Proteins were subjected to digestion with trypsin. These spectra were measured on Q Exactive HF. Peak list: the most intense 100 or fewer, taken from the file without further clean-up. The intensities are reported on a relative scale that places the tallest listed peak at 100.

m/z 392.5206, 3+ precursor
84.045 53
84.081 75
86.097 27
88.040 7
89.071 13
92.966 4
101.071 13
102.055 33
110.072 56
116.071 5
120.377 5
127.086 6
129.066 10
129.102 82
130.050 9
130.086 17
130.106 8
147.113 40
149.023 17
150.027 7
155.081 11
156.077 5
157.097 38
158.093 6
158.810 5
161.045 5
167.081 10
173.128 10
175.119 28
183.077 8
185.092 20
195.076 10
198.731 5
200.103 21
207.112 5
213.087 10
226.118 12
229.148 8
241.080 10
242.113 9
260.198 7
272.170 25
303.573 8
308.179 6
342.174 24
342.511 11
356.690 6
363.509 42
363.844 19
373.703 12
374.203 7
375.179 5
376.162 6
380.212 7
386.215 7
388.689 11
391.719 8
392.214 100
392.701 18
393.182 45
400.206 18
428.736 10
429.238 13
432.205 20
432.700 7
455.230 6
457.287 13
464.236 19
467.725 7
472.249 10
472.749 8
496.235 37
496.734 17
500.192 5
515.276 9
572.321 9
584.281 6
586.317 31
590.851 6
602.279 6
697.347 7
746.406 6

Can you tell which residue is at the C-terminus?
R (arginine).

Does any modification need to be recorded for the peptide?
Yes. Reportable: oxidation on M7.

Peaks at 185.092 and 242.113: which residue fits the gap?
Spacing 57.021 -> glycine (G), residue mass 57.021.

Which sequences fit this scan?
SPGASGM(ox)DGKPR (99%)

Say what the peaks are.
y1	175.12
y2	272.17
y4	457.29
y4++	229.15
y5	572.32
y7++	388.69
y8++	432.21
y9++	467.73
y10++	496.24
y11+++	363.51
b2	185.09
b3	242.11
y1-NH3	158.09
y7-CH4SO++	356.69
y8-CH4SO++	400.21
y10-CH4SO++	464.24
b2-H2O	167.08
a2	157.10
int. PGA	226.12
K-NH3 immonium	84.08
D immonium	88.04
y11+++ 13C	363.84
y10++ 13C	496.73